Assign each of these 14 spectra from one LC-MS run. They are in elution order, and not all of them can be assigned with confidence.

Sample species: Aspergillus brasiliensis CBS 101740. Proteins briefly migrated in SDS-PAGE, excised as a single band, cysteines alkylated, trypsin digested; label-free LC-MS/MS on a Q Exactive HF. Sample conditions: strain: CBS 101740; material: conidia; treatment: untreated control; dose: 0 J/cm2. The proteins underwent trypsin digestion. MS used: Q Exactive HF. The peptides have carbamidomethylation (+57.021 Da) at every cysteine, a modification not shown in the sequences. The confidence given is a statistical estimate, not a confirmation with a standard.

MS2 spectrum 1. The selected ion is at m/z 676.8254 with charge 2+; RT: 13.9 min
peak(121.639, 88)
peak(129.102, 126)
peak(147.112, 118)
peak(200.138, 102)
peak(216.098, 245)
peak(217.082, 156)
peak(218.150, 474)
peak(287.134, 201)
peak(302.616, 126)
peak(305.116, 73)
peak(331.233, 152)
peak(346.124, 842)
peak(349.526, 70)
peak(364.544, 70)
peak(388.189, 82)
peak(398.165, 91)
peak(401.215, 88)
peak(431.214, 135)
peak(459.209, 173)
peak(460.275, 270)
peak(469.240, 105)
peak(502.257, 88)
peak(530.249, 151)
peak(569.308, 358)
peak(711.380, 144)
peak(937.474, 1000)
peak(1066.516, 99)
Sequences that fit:
- TGGAEPEAAPAPER (high)
Precursor mass error: -0.4 ppm | Cleavages seen: 6 of 13 | Protein match: Eukaryotic translation initiation factor 3 subunit A (TIF32, A0A1L9UTE8) | Position in protein: 932-945 | Residues whose order the peaks leave open: T1-G3, P6-E7, P10-A11, P12-R14
Annotation: 401.22: y3 +PER; 569.31: y5 +PA; 711.38: y7 +AA; 937.47: y9 +PE; 469.24: y9^2; 1066.52: y10 +E; 216.10: b3 +TGG; 287.13: b4 +A; 398.17: b5-18

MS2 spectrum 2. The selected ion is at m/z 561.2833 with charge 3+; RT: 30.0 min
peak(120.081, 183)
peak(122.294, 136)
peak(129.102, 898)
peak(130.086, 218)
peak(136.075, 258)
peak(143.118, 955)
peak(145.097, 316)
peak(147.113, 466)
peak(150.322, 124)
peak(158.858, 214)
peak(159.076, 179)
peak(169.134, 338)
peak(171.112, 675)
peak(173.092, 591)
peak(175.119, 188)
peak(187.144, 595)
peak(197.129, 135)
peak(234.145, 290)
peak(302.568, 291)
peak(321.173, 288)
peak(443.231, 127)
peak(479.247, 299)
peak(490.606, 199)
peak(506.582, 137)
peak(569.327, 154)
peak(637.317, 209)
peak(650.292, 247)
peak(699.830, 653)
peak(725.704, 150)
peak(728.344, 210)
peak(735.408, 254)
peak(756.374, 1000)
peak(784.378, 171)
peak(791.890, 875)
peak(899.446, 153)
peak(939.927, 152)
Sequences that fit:
- VAIVERDDFSAGTSSK (very high)
Precursor mass error: -2.3 ppm | Cleavages seen: 10 of 15 | Protein match: Glycerol-3-phosphate dehydrogenase (ASPBRDRAFT_122007, A0A1L9URF5) | Position in protein: 109-124 | Residues whose order the peaks leave open: E5-D8, S10-A11, G12-T13
Annotation: 147.11: y1 +K; 234.15: y2 +S; 321.17: y3 +S; 479.25: y5 +GT; 637.32: y7 +SA; 784.38: y8 +F; 650.29: y12^2; 699.83: y13^2 +V; 756.37: y14^2 +I; 791.89: y15^2 +A; 171.11: b2 +VA; 129.10: y1-18; 130.09: y1-17; 143.12: a2; 159.08: int SA; 120.08: imm(F)

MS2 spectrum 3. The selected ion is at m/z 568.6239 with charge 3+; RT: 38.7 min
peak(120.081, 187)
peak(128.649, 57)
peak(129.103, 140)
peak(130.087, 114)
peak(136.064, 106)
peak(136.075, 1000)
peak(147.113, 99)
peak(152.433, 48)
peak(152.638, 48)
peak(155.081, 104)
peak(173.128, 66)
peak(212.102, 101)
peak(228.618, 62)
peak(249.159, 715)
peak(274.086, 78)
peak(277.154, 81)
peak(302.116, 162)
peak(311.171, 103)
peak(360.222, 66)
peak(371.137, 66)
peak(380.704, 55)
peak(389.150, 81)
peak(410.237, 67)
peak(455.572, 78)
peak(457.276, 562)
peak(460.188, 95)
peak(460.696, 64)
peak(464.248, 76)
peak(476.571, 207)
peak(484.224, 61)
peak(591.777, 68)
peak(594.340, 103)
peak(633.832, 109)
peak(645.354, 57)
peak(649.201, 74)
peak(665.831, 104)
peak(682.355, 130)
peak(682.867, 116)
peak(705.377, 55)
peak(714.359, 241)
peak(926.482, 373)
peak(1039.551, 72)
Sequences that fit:
- YLPGM[+15.9949]SIGFQHPNVK (very high)
Precursor mass error: -0.1 ppm | Cleavages seen: 7 of 14 | Protein match: PABS domain-containing protein (ASPBRDRAFT_194500, A0A1L9UP84) | Position in protein: 129-143 | Residues whose order the peaks leave open: Y1-L2, G4-I7, G8-Q10, N13-V14
Annotation: 147.11: y1 +K; 360.22: y3 +NV; 457.28: y4 +P; 594.34: y5 +H; 926.48: y8 +GFQ; 665.83: y12^2; 714.36: y13^2 +P; 476.57: y13^3; 277.15: b2 +YL; 129.10: y1-18; 130.09: y1-17; 633.83: y12-64^2; 682.36: y13-64^2; 249.16: a2; 155.08: int PG; 212.10: int PN; 302.12: int PGM[+15.9949]; 311.17: int PNV; 389.15: int PGM[+15.9949]S; 120.08: imm(F); 136.08: imm(Y)

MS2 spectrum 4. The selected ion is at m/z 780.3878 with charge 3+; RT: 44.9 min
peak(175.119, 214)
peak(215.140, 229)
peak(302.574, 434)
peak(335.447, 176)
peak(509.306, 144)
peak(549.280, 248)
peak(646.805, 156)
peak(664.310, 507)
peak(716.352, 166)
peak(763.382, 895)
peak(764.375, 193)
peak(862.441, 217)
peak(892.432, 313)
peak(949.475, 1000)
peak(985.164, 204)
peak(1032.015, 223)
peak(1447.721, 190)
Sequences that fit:
- LTGM[+15.9949]AM[+15.9949]RVPTSNVSVVDLTCR (high)
Precursor mass error: -1.2 ppm | Cleavages seen: 8 of 20 | Protein match: Glyceraldehyde-3-phosphate dehydrogenase (ASPBRDRAFT_196232, A0A1L9UKG1) | Position in protein: 227-247 | Residues whose order the peaks leave open: L1-T2, G3-V8, P9-V13, L18-C20
Annotation: 175.12: y1 +R; 549.28: y4 +LTC; 664.31: y5 +D; 763.38: y6 +V; 862.44: y7 +V; 949.48: y8 +S; 1447.72: y13; 215.14: b2 +LT; 892.43: b8

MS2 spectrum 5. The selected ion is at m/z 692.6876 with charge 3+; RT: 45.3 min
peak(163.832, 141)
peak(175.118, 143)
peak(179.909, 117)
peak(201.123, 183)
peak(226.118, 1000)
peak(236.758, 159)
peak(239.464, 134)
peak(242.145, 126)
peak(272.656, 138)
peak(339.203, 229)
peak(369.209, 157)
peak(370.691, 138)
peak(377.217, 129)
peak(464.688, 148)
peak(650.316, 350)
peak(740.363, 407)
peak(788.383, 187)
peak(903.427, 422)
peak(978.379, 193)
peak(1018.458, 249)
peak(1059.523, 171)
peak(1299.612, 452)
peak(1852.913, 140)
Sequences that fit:
- VNPQLPQPAIDYPHETTR (high)
Precursor mass error: -1.3 ppm | Cleavages seen: 6 of 17 | Protein match: 6-methylsalicylate decarboxylase (ASPBRDRAFT_119215, A0A1L9URW6) | Position in protein: 167-184 | Residues whose order the peaks leave open: V1-Q7, P8-I10, P13-E15
Annotation: 175.12: y1 +R; 377.22: y3 +TT; 740.36: y6 +PHE; 370.69: y6^2; 903.43: y7 +Y; 1018.46: y8 +D; 1299.61: y11 +PAI; 650.32: y11^2; 226.12: int PQ; 339.20: int PQL

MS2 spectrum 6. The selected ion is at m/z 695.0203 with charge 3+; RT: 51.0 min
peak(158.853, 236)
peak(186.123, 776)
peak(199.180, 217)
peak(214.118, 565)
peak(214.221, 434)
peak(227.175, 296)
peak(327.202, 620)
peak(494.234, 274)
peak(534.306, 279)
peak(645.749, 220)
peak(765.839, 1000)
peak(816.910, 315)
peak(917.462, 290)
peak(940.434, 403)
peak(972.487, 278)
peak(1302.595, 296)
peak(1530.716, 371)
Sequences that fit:
- NVLLLPMGSSTDAAHSVNEK (low)
Annotation: 1302.60: y13; 1530.72: y15 +PM; 765.84: y15^2; 214.12: b2 +NV; 327.20: b3 +L; 186.12: a2; 199.18: int LL-28; 227.18: int LL

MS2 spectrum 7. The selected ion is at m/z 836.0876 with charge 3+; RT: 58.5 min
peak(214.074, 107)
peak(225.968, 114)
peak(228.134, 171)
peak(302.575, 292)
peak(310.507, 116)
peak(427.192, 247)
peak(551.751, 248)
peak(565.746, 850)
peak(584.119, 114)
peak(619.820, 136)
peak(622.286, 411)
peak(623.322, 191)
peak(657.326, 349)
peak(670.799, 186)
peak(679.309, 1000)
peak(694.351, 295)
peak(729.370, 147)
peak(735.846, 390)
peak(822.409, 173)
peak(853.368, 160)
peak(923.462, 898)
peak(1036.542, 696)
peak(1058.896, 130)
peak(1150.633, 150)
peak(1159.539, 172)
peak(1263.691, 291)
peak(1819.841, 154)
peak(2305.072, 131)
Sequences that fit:
- RESLHDDYNLNIITQTTSMVR (high)
Precursor mass error: +5.1 ppm | Cleavages seen: 9 of 20 | Protein match: Nephrocystin 3-like N-terminal domain-containing protein (ASPBRDRAFT_162737, A0A1L9U5M6) | Position in protein: 1662-1682 | Residues whose order the peaks leave open: R1-H5, Y8-N9, T16-R21
Annotation: 694.35: y6; 822.41: y7 +Q; 923.46: y8 +T; 1036.54: y9 +I; 623.32: b5; 853.37: b7 +DD; 427.19: b7^2; 565.75: b9^2 +YN; 622.29: b10^2 +L; 679.31: b11^2 +N; 735.85: b12^2 +I; 670.80: b11-17^2; 228.13: int NL

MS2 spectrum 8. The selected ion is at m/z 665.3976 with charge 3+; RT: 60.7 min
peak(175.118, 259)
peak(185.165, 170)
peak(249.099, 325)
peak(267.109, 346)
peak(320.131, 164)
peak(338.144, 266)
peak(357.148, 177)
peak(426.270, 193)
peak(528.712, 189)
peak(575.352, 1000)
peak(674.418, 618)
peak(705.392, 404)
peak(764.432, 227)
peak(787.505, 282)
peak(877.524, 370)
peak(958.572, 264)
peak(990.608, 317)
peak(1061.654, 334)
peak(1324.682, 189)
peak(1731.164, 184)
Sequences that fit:
- KGKLPIVDANGNLVSLLSR (high)
Precursor mass error: +1.3 ppm | Cleavages seen: 6 of 18 | Protein match: Inosine-5'-monophosphate dehydrogenase (ASPBRDRAFT_42584, A0A1L9UMC6) | Position in protein: 133-151 | Residues whose order the peaks leave open: K1-D8, A9-N10, G11-N12, S15-S18
Annotation: 175.12: y1 +R; 575.35: y5; 674.42: y6 +V; 787.51: y7 +L; 958.57: y9 +GN; 426.27: b8^2

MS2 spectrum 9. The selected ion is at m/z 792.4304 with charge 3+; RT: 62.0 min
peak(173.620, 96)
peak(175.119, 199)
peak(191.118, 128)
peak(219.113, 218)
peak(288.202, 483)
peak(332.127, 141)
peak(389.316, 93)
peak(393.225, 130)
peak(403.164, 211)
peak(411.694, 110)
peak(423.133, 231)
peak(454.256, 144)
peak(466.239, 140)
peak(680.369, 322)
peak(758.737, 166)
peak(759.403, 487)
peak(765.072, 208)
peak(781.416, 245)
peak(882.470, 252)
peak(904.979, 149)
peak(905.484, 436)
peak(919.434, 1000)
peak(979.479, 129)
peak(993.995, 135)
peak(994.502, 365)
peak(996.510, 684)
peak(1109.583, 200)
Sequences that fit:
- FALPHLSKGDSIINTTSTVAFR (high)
Precursor mass error: +2.1 ppm | Cleavages seen: 9 of 21 | Protein match: Oxidoreductase (ASPBRDRAFT_176417, A0A1L9UMG6) | Position in protein: 176-197 | Residues whose order the peaks leave open: F1-A2, L3-H5, L6-I12, S17-V19, A20-F21
Annotation: 175.12: y1 +R; 393.23: y3 +AF; 680.37: y6 +STV; 781.42: y7 +T; 882.47: y8 +T; 996.51: y9 +N; 1109.58: y10 +I; 905.48: y17^2; 219.11: b2 +FA; 979.48: y9-17; 191.12: a2

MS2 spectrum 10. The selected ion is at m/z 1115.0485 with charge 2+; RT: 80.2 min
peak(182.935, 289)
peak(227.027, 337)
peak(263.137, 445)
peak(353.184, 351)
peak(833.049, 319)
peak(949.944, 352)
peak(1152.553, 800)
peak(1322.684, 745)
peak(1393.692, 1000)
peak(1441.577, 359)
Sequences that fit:
- VYMVDDIAGIESSGLAQAYAR (low)
Annotation: 1152.55: y11; 1322.68: y13 +GI; 1393.69: y14 +A; 263.14: b2 +VY

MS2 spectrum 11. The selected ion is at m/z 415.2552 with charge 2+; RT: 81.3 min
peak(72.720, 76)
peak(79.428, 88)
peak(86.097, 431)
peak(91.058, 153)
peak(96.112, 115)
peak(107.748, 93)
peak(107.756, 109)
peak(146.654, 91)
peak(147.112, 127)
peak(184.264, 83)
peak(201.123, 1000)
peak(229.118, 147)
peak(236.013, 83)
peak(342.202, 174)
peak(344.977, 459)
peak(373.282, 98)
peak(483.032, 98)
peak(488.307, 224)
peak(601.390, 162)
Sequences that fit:
- DLIDLLK (high)
Precursor mass error: +0.2 ppm | Cleavages seen: 4 of 6 | Protein match: ATP-dependent RNA helicase DED1 (ASPBRDRAFT_127254, A0A1L9UHY0) | Position in protein: 561-567 | Residues whose order the peaks leave open: D1-L2
Annotation: 147.11: y1 +K; 373.28: y3 +LL; 488.31: y4 +D; 601.39: y5 +I; 229.12: b2 +DL; 342.20: b3 +I; 201.12: a2; 86.10: imm(L/I)

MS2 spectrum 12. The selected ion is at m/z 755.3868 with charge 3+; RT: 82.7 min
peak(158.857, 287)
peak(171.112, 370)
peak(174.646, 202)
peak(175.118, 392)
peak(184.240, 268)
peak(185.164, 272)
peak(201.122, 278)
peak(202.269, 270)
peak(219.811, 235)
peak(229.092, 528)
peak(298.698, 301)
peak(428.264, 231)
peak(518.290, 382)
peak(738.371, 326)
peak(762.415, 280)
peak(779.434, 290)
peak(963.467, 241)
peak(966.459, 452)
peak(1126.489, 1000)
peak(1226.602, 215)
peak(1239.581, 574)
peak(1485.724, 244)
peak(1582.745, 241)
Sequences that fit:
- NNLNPIIFVICNNGYTIER (high)
Precursor mass error: -1.5 ppm | Cleavages seen: 8 of 18 | Protein match: Pyruvate decarboxylase (ASPBRDRAFT_116396, A0A1L9UWP5) | Position in protein: 467-485 | Residues whose order the peaks leave open: L3-I7, F8-V9, G14-Y15, T16-E18
Annotation: 175.12: y1 +R; 518.29: y4 +TIE; 738.37: y6 +GY; 966.46: y8 +NN; 1126.49: y9 +C; 1239.58: y10 +I; 229.09: b2 +NN; 779.43: b7; 762.42: b7-17

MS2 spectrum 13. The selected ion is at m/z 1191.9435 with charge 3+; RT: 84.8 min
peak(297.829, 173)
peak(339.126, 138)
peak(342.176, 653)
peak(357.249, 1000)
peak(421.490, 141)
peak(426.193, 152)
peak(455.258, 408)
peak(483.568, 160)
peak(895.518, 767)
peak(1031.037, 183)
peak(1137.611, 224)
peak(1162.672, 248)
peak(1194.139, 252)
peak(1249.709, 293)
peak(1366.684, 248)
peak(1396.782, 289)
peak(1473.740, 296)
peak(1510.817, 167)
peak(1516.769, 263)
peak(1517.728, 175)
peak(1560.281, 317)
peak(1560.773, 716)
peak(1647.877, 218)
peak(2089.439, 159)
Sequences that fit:
- NLNISSSQDEVNAAADNLAHLFSGPIPEQALPLK (high)
Precursor mass error: -0.7 ppm | Cleavages seen: 9 of 33 | Protein match: ABC transporter domain-containing protein (ASPBRDRAFT_29354, A0A1L9UKX1) | Position in protein: 30-63 | Residues whose order the peaks leave open: N1-N3, S6-V11, N12-L21, G24-I26, P27-L31, P32-K34
Annotation: 357.25: y3 +PLK; 895.52: y8; 1162.67: y11 +GPI; 1249.71: y12 +S; 1396.78: y13 +F; 1194.14: y23^2; 1516.77: y29^2; 1560.28: y30^2 +S; 342.18: b3 +NLN; 455.26: b4 +I; 1560.77: y30^2 isotope

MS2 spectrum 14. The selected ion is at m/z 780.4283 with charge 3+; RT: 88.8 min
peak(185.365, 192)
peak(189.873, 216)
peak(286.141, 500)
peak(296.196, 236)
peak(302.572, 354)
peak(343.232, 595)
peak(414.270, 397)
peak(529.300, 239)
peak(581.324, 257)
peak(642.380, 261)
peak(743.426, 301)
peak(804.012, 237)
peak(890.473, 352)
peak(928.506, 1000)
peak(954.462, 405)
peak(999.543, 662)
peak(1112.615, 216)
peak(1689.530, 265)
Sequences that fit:
- GDIVTLLVTEGELAGQTIDAPVK (high)
Precursor mass error: -0.0 ppm | Cleavages seen: 8 of 22 | Protein match: Transcription elongation factor SPT5 (ASPBRDRAFT_605513, A0A1L9UHM2) | Position in protein: 353-375 | Residues whose order the peaks leave open: G1-I3, V4-L13, G15-Q16, P21-K23
Annotation: 343.23: y3 +PVK; 414.27: y4 +A; 529.30: y5 +D; 642.38: y6 +I; 743.43: y7 +T; 928.51: y9 +GQ; 999.54: y10 +A; 286.14: b3 +GDI; 581.32: b6-18